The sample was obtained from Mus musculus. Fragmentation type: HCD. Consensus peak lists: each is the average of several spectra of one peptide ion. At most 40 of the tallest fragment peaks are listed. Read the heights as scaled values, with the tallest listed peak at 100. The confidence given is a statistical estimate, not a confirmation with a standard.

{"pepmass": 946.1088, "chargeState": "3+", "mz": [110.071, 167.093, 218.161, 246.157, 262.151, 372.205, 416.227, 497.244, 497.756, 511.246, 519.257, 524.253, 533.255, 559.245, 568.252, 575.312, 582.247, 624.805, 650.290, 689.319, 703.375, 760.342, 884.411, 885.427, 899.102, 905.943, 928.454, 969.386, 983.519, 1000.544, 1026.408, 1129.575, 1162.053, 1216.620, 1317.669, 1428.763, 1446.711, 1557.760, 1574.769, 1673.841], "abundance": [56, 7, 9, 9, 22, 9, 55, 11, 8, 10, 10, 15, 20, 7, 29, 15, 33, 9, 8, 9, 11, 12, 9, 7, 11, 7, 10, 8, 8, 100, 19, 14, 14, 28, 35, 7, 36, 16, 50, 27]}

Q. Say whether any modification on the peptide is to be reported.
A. Yes, it is modified: an iTRAQ 4-plex tag on the N-terminus and phosphorylation on S3.

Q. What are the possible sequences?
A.
1. (+144.10)-TTS(+79.97)PATDAGHVQETSEPSLQALESR | high, 90%
2. (+144.10)-TT(+79.97)SPATDAGHVQETSEPSLQALESR | very low, 5%
The site of the modification is ambiguous.

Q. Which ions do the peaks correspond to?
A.
1000.544,y9
110.071,imm. H
416.227,b3-98
1574.769,y14
1446.711,y13
1317.669,y12
582.247,b10^2
1216.620,y11
1673.841,y15
262.151,y2
533.255,b10-98^2
1557.760,y14-17
575.312,y5
1129.575,y10
1162.053,y22^2
760.342,b13^2
703.375,y6
928.454,b9-98
218.161,a1
246.157,b1
983.519,y9-17
905.943,y16^2

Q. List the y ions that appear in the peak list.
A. y2, y5, y6, y9, y10, y11, y12, y13, y14, y15, y16 and y22.

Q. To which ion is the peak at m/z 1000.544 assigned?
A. The annotation at m/z 1000.544 is y9, which stands for the last 9 residues (PSLQALESR), charge 1+.

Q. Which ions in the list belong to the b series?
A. b1, b10 and b13.

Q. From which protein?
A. Aminoacyl tRNA synthase complex-interacting multifunctional protein 2 (Aimp2, Q8R010), residues 34 to 58.